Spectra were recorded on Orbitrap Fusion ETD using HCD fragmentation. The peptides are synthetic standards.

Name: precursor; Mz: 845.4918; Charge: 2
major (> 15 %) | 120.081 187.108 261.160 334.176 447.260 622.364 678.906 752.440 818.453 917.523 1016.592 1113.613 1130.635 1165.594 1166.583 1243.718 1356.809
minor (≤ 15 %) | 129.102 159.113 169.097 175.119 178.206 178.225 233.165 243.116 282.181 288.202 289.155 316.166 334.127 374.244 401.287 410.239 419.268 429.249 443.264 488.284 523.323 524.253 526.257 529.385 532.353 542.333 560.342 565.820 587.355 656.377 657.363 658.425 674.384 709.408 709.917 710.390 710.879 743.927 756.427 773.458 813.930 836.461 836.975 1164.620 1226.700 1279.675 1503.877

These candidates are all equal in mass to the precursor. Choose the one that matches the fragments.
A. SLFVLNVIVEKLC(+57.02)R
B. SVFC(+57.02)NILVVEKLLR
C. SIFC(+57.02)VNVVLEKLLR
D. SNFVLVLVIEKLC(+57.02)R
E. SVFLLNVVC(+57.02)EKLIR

E, namely SVFLLNVVC(+57.02)EKLIR.

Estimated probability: 99%
Matched peaks: 120.081 = Imm-F; 159.113 = a2; 169.097 = b2-H2O; 175.119 = y1; 187.108 = b2; 233.165 = FL-CO internal; 261.160 = FL internal; 288.202 = y2; 316.166 = b3-H2O; 334.176 = b3; 374.244 = FLL internal; 401.287 = y3; 419.268 = a4; 429.249 = b4-H2O; 447.260 = b4; 488.284 = FLLN internal; 529.385 = y4; 532.353 = a5; 542.333 = b5-H2O; 560.342 = b5; 565.820 = y9(2+); 622.364 = y10(2+); 656.377 = b6-H2O; 657.363 = b6-NH3; 658.425 = y5; 674.384 = b6; 678.906 = y11(2+); 743.927 = y12-NH3(2+); 752.440 = y12(2+); 756.427 = b7-NH3; 773.458 = b7; 818.453 = y6; 836.975 = precursor-NH3(2+); 917.523 = y7; 1016.592 = y8; 1113.613 = y9-NH3; 1130.635 = y9; 1226.700 = y10-NH3; 1243.718 = y10; 1356.809 = y11; 1503.877 = y12